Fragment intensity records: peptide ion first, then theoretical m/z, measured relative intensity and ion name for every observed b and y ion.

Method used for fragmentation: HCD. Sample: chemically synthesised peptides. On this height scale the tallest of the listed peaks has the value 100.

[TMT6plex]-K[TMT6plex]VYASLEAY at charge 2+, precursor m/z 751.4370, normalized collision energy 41
182.081 23 y1
253.118 6 y2
460.802 55 b4^2
504.318 100 b5^2
560.860 20 b6^2
587.428 25 b1
625.381 24 b7^2
660.900 2 b8^2
686.497 13 b2
849.560 16 b3
920.597 15 b4
1007.629 19 b5
1120.713 4 b6
1249.756 3 b7

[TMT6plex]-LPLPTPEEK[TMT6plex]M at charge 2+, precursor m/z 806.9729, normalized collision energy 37
343.254 100 b1
431.731 17 y5^2
440.307 14 b2
482.255 2 y6^2
507.316 21 y2
530.781 5 y7^2
553.391 31 b3
587.323 3 y8^2
635.849 2 y9^2
636.359 18 y3
732.447 6 b9^2
751.492 8 b5
765.401 5 y4
862.454 82 y5
963.502 10 y6
977.587 2 b7
1060.555 94 y7
1106.630 4 b8
1173.639 9 y8
1270.691 76 y9

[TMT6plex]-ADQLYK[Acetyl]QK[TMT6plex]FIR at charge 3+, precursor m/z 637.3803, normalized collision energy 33
175.119 74 y1
288.203 5 y2
301.207 15 b1
416.234 79 b2
435.271 10 y3
460.798 9 y5^2
495.777 9 b6^2
544.293 25 b3
545.850 12 y6^2
627.382 12 y7^2
657.377 45 b4
683.924 11 y8^2
738.435 38 b8^2
747.953 100 y9^2
792.529 7 y4
805.467 27 y10^2
811.969 42 b9^2
820.440 22 b5
868.511 53 b10^2
920.588 6 y5
990.546 7 b6
1090.693 8 y6

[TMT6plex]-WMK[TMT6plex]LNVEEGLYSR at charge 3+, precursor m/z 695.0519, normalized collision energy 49
175.119 100 y1
262.151 21 y2
416.250 76 b1
425.214 13 y3
452.778 32 b3^2
509.320 19 b4^2
538.298 7 y4
547.290 35 b2
566.341 53 b5^2
595.320 51 y5
615.875 9 b6^2
680.397 16 b7^2
724.362 17 y6
744.918 7 b8^2
773.429 4 b9^2
853.405 9 y7
952.473 4 y8
1066.516 6 y9
1179.600 4 y10

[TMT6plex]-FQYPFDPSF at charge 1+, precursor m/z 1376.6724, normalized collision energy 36
253.118 3 y2
350.171 8 y3
377.239 51 b1
465.198 2 y4
505.297 100 b2
668.361 30 b3
709.319 2 y6
765.413 3 b4
912.482 4 b5
1027.509 17 b6

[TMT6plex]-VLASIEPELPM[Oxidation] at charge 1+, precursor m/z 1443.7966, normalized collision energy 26
263.106 8 y2
329.239 2 b1
376.190 1 y3
442.323 3 b2
513.360 6 b3
600.392 8 b4
602.285 11 y5
713.476 19 b5
731.328 2 y6
842.518 94 b6
939.571 3 b7
1068.614 28 b8
1115.565 1 y10
1181.698 100 b9
1278.751 2 b10

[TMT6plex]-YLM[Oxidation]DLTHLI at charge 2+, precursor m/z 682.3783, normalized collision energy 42
245.186 10 y2
382.245 19 y3
393.234 60 b1
506.318 62 b2
560.289 3 b7^2
653.353 12 b3
768.380 100 b4
881.464 36 b5
982.512 36 b6

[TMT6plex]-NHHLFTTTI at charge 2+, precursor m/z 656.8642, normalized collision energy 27
233.150 19 y2
334.197 7 y3
366.211 68 b4^2
435.245 10 y4
439.745 75 b5^2
481.272 81 b2
490.269 44 b6^2
540.793 35 b7^2
582.313 100 y5
591.317 46 b8^2
618.331 29 b3
731.415 36 b4
832.456 10 y7
878.483 26 b5
979.531 7 b6

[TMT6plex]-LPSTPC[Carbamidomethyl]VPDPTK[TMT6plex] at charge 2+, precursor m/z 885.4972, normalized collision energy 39
343.254 47 b1
376.276 22 y1
440.307 2 b2
443.266 1 y6^2
477.323 5 y2
527.339 7 b3
574.376 100 y3
628.387 11 b4
689.403 2 y4
786.456 27 y5
984.539 3 b7
1142.608 5 y8
1196.618 5 b9
1427.740 2 y11

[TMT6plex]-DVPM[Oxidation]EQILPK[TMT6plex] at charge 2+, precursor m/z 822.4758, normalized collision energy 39
345.197 80 b1
376.276 15 y1
444.266 41 b2
473.328 100 y2
541.318 5 b3
586.413 19 y3
688.354 2 b4
699.497 4 y4
817.396 2 b5
827.555 2 y5
945.455 4 b6
956.598 2 y6
1058.539 2 b7

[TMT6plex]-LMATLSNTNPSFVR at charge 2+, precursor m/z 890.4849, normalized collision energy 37
175.119 48 y1
274.187 7 y2
343.254 100 b1
421.256 6 y3
474.295 62 b2
508.288 3 y4
545.332 40 b3
605.341 31 y5
646.380 42 b4
719.383 10 y6
759.464 24 b5
820.431 8 y7
846.496 18 b6
934.474 9 y8
960.539 12 b7
1021.506 24 y9
1061.586 9 b8
1134.590 15 y10
1175.629 14 b9
1235.638 18 y11
1306.675 24 y12
1359.714 2 b11
1437.715 28 y13
1506.782 2 b12
1605.851 6 b13